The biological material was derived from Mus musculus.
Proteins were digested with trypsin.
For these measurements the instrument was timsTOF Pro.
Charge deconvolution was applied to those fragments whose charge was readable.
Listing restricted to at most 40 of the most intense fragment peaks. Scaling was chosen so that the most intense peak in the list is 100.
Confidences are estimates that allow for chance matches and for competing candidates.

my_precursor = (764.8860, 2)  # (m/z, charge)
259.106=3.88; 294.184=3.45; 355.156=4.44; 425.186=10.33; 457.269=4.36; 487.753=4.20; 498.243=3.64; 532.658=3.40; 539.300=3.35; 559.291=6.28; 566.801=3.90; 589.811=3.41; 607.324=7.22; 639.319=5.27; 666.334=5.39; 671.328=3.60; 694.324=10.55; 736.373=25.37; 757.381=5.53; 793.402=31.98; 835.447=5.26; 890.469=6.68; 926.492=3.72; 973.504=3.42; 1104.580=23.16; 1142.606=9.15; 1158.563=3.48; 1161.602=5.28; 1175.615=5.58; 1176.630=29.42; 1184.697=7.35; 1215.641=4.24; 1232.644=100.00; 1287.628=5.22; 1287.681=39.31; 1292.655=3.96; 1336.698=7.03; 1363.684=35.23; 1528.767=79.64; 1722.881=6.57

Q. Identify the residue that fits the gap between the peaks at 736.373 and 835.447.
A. A difference of 99.074 is observed; it matches valine (V), residue mass 99.068.

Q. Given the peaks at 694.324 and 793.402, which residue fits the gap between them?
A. The residue mass of valine (V) is 99.068, which matches the gap of 99.078.

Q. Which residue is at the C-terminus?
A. The residue is phenylalanine (F).

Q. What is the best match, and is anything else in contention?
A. GLAEWHVPK(+86.04)AGMF
P(correct): 0.90

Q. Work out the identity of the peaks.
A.
425.186	y4
639.319	y5
736.373	y6
835.447	y7
1158.563	y9
1287.628	y10
694.324	b6
793.402	b7
890.469	b8
1104.580	b9
1175.615	b10
1232.644	b11
1363.684	b12
671.328	y11-NH3(2+)
666.334	a6
1528.767	prec

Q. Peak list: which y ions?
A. y4, y5, y6, y7, y9 and y10.

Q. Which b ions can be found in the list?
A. b6, b7, b8, b9, b10, b11 and b12.

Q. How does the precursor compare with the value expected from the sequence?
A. +2.0 ppm, based on a calculated m/z of 764.8845.